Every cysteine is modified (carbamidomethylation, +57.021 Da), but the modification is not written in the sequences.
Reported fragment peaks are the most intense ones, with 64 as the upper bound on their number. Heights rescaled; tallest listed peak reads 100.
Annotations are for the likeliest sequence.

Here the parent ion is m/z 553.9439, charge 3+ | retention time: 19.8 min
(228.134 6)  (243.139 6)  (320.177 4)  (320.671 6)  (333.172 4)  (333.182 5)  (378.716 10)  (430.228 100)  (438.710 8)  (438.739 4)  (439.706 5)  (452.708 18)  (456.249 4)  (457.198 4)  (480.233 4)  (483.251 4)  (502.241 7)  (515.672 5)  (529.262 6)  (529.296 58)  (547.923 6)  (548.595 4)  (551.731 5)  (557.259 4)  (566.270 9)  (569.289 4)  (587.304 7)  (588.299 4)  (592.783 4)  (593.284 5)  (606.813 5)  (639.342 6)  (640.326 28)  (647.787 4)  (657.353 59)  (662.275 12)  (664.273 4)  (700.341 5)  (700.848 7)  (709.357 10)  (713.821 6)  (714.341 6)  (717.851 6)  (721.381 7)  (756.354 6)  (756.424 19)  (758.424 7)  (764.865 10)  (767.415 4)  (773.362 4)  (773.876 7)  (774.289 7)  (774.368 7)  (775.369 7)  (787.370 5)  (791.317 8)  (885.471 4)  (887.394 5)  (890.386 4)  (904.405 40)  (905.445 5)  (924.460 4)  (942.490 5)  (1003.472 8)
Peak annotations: 228.134 [internal VQ], 320.177 [y6-H2O^2], 320.671 [y6-NH3^2], 333.172 [y3], 378.716 [y7^2], 430.228 [y4], 452.708 [b8^2], 502.241 [b9^2], 529.296 [y5], 557.259 [b10-H2O^2], 566.270 [b10^2], 569.289 [b5-H2O], 587.304 [b5], 639.342 [y6-H2O], 640.326 [y6-NH3], 657.353 [y6], 700.341 [b6-H2O], 700.848 [y13-NH3^2], 709.357 [y13^2], 756.424 [y7], 764.865 [y14-H2O^2], 773.876 [y14^2], 775.369 [b7], 885.471 [y8], 887.394 [b8-NH3], 904.405 [b8], 942.490 [y9], 1003.472 [b9]
Interpretation: IEKDTMGEVQVPADK
Est. probability: 0.99
Modifications: none
Chemical formula: C70H118N18O26S
Theoretical neutral mass: 1658.8185 Da
Precursor error: -5.2 ppm
Cleavages seen: 10 of 14
Protein match: Fumarate hydratase class II (fumC, A0ABY0LU02)
Residues whose order the peaks leave open: K3-T5, A13-K15

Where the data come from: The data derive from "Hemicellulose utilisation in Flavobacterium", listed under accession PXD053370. Source organism: Flavobacterium sp. F52. Sample conditions: material: whole cells; medium: minimal A medium with glucose. Proteins were cut into peptides with trypsin. The instrument used was Orbitrap Fusion.